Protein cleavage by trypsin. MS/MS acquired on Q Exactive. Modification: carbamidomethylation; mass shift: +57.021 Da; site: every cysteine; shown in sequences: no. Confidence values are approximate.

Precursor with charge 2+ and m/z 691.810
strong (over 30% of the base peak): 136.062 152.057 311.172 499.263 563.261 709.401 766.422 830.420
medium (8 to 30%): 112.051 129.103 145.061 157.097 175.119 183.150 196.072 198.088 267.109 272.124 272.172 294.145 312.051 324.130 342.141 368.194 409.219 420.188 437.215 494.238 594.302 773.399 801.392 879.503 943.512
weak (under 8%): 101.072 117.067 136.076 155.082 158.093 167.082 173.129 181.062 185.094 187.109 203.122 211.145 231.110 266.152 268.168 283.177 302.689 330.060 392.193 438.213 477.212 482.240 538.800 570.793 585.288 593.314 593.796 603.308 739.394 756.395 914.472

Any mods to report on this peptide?
Yes: phosphorylation on S3 and oxidation on M12.

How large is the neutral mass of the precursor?
1381.605 Da; that is (m/z − 1.00728) times 2.

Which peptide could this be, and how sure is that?
GSS(ph)QLGPLPSGM(ox)R (0.98)

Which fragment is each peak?
y8-CH4SO: 766.422
y5-CH4SO: 499.263
y5: 563.261
y8: 830.420
y7-CH4SO: 709.401
y1: 175.119
y7: 773.399
b2: 145.061
y9-CH4SO: 879.503
b4-H3PO4: 342.141
y9: 943.512
y11-H3PO4²⁺: 570.793
immonium Q: 101.072
int(LGP): 268.168
a2: 117.067
y1-NH3: 158.093